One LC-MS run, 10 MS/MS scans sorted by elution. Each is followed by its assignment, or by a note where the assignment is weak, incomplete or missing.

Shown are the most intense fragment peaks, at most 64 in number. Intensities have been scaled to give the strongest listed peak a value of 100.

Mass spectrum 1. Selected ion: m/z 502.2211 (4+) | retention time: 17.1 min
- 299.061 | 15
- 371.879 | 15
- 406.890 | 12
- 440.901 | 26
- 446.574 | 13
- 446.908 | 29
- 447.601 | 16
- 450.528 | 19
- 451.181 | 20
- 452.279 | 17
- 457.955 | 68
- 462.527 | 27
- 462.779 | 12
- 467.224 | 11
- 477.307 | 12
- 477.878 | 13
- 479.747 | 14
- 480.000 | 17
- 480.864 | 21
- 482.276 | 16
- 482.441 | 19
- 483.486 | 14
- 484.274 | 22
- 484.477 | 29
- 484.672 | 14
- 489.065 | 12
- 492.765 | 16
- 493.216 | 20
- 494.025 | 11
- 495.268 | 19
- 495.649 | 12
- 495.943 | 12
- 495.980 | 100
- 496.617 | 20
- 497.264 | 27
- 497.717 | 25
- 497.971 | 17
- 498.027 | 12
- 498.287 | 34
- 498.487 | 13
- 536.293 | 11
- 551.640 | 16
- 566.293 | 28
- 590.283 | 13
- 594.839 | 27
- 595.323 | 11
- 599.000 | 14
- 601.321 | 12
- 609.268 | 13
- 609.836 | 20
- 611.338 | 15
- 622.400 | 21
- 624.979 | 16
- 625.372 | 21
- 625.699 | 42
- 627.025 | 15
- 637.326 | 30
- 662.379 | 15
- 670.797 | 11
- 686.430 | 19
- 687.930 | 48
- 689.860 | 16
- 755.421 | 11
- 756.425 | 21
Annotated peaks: y3 = 467.224, y4 = 566.293, y5 = 637.326, b13+++ = 480.864, parent-H2O++++ = 497.717, parent-NH3++++ = 497.971
Peptide: SGRRM[Oxidation]C[Carbamidomethyl]DATGTC[Carbamidomethyl]AVREY 0.60

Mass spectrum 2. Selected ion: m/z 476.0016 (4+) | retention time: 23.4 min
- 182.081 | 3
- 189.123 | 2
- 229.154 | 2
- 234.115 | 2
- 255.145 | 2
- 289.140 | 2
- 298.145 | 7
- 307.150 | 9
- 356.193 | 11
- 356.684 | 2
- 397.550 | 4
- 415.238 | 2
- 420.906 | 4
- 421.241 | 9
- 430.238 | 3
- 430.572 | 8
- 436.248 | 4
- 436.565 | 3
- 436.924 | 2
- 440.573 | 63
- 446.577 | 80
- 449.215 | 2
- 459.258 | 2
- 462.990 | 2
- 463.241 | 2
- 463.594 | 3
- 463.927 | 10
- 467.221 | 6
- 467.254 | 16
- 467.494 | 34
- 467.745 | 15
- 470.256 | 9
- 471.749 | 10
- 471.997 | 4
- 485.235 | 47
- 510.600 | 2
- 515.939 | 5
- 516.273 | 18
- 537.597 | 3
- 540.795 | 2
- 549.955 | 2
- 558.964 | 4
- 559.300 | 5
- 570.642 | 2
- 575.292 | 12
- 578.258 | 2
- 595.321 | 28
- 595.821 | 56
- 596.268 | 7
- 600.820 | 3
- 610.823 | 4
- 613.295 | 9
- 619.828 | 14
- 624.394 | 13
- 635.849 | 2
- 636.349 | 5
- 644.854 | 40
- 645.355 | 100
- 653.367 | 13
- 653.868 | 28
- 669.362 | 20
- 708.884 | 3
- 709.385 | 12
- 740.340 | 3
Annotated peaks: y2 = 255.145, y3 = 356.193, y4 = 485.235, y5 = 613.295, y5++ = 307.150, y6++ = 356.684, b10++ = 595.321, b11++ = 644.854, b11+++ = 430.238, b12++ = 708.884, b13+++ = 515.939, y4-H2O = 467.221, y4-H2O++ = 234.115, y5-NH3 = 596.268, y5-H2O++ = 298.145, b11-H2O++ = 635.849, parent-NH3++++ = 471.749, parent-NH3++++ iso1 = 471.997
Peptide: IIRSINHPEEVQETVH 0.90
Theoretical neutral mass: 1899.9803 Da
Error: -1.6 ppm
Stretches of unproven order: I1-E10, V15-H16

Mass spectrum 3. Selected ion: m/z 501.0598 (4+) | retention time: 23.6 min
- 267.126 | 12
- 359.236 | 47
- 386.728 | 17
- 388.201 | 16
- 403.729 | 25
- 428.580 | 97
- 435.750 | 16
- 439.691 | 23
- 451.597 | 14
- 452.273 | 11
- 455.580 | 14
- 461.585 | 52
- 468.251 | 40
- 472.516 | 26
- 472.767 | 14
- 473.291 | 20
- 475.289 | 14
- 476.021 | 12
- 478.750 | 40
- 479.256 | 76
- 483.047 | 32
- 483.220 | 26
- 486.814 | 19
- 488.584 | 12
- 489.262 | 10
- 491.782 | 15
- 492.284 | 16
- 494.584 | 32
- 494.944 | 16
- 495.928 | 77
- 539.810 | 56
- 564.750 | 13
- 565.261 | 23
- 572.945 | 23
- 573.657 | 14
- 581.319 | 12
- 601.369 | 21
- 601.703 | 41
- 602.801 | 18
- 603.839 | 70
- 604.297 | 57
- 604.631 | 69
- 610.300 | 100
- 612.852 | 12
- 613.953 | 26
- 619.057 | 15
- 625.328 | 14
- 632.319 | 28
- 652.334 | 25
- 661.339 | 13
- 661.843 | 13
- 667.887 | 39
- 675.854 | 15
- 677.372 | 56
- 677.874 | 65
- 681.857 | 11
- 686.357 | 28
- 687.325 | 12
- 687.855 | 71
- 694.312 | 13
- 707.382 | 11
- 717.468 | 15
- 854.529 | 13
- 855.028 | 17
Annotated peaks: nothing assigned
Peptide: unassigned

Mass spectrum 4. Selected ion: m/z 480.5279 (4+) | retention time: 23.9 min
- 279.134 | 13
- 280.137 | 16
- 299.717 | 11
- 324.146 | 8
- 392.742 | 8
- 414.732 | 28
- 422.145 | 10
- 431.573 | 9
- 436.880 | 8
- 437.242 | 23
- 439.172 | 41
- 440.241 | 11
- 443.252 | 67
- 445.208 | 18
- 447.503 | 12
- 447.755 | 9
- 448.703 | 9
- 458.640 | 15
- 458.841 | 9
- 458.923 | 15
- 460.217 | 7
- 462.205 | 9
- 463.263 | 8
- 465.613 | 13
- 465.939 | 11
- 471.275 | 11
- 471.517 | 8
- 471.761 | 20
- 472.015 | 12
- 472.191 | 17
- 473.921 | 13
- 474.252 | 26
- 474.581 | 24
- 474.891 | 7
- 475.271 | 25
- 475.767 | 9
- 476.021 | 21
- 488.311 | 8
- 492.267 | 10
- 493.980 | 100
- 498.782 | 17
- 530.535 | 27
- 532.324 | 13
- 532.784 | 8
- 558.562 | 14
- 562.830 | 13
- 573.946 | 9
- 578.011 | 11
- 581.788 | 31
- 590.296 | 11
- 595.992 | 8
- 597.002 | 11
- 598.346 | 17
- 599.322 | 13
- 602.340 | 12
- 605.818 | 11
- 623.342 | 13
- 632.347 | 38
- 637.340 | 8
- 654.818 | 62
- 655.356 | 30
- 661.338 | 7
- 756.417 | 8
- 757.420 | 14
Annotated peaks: y5++ = 299.717, y14+++ = 493.980, y15+++ = 532.324, y16+++ = 578.011, b2 = 324.146, b3 = 439.172, parent-NH3++++ = 476.021
Peptide: WHDPAKLGKTGEPIKKL at M+1 0.50

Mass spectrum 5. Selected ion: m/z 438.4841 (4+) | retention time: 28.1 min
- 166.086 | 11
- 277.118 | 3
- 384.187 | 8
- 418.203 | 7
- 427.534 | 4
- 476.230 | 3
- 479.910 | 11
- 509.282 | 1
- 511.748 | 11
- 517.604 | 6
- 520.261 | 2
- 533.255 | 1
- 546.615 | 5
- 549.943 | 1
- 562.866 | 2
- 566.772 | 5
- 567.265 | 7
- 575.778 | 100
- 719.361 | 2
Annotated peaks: y5 = 509.282, y14++ = 719.361, y14+++ = 479.910, y15+++ = 517.604, y16+++ = 546.615
Peptide: ISIPSVKDPSM[Oxidation]APAGKH 0.75

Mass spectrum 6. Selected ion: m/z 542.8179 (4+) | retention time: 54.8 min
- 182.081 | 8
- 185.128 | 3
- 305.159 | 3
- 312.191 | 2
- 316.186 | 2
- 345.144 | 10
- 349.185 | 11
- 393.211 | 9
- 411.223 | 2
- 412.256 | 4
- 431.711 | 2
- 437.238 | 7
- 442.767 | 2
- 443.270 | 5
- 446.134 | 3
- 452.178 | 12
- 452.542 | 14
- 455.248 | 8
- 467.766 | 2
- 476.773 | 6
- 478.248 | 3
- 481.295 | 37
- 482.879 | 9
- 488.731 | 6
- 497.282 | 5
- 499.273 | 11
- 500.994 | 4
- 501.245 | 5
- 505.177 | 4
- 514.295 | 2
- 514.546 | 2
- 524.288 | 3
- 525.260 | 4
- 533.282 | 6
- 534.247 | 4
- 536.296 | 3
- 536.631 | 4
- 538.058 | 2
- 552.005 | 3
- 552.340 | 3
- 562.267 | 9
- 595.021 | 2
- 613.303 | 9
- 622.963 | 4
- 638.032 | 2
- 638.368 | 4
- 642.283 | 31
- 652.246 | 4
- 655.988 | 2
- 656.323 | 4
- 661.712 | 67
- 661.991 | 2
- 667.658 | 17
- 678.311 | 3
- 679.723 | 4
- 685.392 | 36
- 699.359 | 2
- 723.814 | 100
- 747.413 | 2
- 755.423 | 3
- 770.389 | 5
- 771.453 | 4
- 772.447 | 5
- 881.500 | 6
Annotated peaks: y15+++ = 552.005, y16+++ = 595.021, y17+++ = 638.032, y18+++ = 661.712, y19+++ = 685.392, y19++++ = 514.295, b2 = 185.128, b14++ = 755.423, y19++++ iso1 = 514.546, y15+++ iso1 = 552.340, y17+++ iso1 = 638.368
Peptide: IAAEEARKAQLAEKVIKGEL at M+1 0.35

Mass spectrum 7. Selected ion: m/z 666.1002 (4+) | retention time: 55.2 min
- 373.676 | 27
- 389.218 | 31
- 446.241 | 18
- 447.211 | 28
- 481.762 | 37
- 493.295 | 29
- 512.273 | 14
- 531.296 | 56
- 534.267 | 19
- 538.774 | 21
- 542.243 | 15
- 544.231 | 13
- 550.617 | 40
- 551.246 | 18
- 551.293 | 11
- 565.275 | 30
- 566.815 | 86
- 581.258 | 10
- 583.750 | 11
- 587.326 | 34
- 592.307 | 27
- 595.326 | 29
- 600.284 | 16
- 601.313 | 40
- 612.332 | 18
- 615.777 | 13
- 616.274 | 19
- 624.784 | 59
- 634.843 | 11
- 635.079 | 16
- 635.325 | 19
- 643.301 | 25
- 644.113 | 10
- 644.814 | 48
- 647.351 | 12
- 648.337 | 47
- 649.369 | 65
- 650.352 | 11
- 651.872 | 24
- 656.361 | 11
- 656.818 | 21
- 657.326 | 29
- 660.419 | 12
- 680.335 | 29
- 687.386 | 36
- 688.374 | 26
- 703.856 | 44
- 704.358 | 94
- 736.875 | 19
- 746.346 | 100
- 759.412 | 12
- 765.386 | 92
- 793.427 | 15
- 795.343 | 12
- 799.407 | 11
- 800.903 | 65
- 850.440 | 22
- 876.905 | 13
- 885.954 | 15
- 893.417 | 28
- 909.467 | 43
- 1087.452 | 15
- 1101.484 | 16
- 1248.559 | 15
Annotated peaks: y9++ = 538.774, y11++ = 644.814, y12++ = 680.335, y13++ = 736.875, y14++ = 765.386, y15++ = 800.903, y15+++ = 534.267, y16++ = 850.440, y17++ = 885.954, b8++ = 446.241, b9++ = 481.762, b10++ = 531.296, b11++ = 566.815, b12++ = 595.326, b13++ = 651.872, b14++ = 687.386, b16++ = 793.427, y5-NH3 = 600.284, y12-CH4SO++ = 648.337
Peptide: NIDRHVGVAVAGLAPDGRM[Oxidation]VANRAW 0.85
Theoretical neutral mass: 2660.3718 Da
Error: -0.0 ppm
Stretches of unproven order: N1-V8, P15-D16, G17-W25

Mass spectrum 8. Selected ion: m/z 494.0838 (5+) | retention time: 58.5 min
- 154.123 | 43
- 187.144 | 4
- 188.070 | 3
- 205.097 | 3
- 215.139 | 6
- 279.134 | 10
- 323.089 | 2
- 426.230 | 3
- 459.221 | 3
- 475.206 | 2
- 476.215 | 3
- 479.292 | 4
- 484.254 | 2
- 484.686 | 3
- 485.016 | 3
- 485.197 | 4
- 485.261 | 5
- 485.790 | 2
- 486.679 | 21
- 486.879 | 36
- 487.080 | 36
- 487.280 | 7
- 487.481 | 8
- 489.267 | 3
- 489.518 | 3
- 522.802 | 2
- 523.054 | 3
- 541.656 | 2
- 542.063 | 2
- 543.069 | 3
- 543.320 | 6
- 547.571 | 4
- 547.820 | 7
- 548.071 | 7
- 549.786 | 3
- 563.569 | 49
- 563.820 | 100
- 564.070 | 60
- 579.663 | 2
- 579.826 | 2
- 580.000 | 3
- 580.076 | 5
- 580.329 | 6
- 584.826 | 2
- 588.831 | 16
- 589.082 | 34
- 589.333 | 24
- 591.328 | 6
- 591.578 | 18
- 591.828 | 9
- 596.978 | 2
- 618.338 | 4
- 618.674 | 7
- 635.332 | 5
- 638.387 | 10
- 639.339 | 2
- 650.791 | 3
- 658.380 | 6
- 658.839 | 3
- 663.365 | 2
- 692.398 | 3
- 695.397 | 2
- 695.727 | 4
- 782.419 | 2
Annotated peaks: nothing assigned
Peptide: no peptide assigned

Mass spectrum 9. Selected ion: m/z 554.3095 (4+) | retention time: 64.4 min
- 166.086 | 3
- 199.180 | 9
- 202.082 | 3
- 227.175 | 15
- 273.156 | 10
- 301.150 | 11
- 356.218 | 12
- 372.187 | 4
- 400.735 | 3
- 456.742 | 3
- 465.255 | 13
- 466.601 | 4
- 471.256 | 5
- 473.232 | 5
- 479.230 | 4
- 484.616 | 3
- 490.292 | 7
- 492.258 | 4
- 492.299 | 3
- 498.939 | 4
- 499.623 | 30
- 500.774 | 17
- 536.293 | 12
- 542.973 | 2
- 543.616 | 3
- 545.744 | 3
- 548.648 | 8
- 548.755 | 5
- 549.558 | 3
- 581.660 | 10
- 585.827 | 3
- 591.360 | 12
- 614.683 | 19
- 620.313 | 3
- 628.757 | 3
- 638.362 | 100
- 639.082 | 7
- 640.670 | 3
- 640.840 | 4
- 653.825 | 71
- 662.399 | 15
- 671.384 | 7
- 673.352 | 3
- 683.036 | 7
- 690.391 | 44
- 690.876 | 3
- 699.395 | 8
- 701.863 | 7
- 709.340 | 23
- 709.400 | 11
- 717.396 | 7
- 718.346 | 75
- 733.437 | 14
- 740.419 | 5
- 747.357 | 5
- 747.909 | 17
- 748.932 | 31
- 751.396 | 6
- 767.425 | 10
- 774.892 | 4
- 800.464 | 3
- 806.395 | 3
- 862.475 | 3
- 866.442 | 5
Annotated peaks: y12++ = 673.352, y13++ = 701.863, y14++ = 751.396, y16+++ = 581.660, y17+++ = 614.683, y18+++ = 638.362, y19+++ = 671.384, y20+++ = 690.391, y21+++ = 709.400, b3 = 202.082, b4 = 301.150, b5 = 372.187, b6 = 471.256, a4 = 273.156, parent-H2O++++ = 549.558
Peptide: SGGVAVIKVGAATEAELEDRKL at M+1 0.90
Theoretical neutral mass: 2212.2063 Da
Stretches of unproven order: I7-K8, A11-L22

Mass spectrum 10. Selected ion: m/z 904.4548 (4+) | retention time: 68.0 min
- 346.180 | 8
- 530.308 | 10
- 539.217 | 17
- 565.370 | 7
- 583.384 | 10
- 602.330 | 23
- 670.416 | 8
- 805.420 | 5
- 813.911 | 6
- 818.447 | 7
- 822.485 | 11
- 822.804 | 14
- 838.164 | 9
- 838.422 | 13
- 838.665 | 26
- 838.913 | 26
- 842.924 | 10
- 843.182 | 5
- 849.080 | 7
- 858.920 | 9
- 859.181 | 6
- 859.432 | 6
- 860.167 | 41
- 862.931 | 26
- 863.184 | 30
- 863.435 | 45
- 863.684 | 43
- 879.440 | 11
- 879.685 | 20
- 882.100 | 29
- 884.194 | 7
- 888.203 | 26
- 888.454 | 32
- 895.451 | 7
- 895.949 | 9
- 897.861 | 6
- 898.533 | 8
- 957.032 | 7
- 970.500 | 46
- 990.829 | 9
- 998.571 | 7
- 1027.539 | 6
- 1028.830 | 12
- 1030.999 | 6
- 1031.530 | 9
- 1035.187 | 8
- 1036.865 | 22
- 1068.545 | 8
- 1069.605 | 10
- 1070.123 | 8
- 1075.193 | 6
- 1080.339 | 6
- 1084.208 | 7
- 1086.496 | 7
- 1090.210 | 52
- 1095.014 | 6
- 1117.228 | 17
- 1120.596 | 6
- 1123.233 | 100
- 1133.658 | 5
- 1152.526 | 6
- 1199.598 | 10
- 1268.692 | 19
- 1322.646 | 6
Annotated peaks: y4 = 530.308, y8 = 970.500, y28+++ = 1036.865, y29+++ = 1090.210, y30+++ = 1123.233, y31++++ = 879.440, b3 = 346.180, b20++ = 1095.014, b21++ = 1152.526, b23+++ = 849.080, b24++ = 1322.646, b24+++ = 882.100, b28+++ = 1028.830, b20-NH3++ = 1086.496, parent-CH4SO++++ = 888.203, y31++++ iso1 = 879.685, parent-CH4SO++++ iso1 = 888.454
Peptide: VM[Oxidation]VC[Carbamidomethyl]SDTSAAHSIISIKQDEDKIVPIDDHKVF at M+1 0.90
Theoretical neutral mass: 3612.7804 Da
Stretches of unproven order: S5-E20, K22-I23, P25-D28, H29-F32

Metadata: The analysed material came from Chlamydomonas reinhardtii. The enzyme used for digestion was chymotrypsin. Acquisition details: instrument Orbitrap Fusion Lumos, fragmentation CID.